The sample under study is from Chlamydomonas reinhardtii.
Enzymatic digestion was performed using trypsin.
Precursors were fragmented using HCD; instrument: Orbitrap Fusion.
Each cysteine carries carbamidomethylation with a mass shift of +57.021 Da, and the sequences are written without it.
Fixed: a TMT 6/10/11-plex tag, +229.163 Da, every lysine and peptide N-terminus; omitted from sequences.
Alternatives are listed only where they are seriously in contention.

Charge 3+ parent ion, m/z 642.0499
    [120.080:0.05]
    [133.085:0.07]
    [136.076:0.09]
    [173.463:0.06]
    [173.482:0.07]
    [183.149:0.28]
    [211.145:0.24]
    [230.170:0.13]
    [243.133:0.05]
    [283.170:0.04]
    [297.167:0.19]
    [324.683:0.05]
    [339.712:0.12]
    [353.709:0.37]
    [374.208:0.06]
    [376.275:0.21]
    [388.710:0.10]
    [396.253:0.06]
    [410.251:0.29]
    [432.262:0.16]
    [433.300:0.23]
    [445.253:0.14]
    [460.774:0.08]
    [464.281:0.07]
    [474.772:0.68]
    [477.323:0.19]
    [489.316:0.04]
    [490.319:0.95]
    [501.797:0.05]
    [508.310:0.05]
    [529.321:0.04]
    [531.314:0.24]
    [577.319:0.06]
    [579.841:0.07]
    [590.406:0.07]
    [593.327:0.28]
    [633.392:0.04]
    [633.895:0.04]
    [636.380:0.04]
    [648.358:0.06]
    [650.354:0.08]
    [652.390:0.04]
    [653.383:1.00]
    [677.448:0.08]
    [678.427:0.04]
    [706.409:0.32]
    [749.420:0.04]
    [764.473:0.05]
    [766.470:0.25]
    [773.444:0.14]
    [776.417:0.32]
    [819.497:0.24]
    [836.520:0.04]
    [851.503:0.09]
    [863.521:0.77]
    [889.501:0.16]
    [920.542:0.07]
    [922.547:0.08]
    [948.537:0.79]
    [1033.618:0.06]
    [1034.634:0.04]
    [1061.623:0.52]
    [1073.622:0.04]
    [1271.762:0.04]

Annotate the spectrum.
[(376.275, "y1"), (433.300, "y2"), (490.319, "y3"), (653.383, "y4"), (766.470, "y5"), (863.521, "y6"), (432.262, "y6++"), (464.281, "b2"), (593.327, "b3"), (297.167, "b3++"), (706.409, "b4"), (353.709, "b4++"), (819.497, "b5"), (410.251, "b5++"), (948.537, "b6"), (474.772, "b6++"), (1061.623, "b7"), (531.314, "b7++"), (579.841, "b8++"), (1271.762, "b9"), (636.380, "b9++"), (920.542, "a6"), (183.149, "int. LP-CO"), (211.145, "int. LP"), (243.133, "int. EI"), (374.208, "int. PLY"), (136.076, "Imm-Y"), (230.170, "cleaved tag")]

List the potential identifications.
PHEILELPLYGGK
Certainty: high

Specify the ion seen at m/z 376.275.
At m/z 376.275 the ion is y1, which denotes the last residue (K), charge 1+.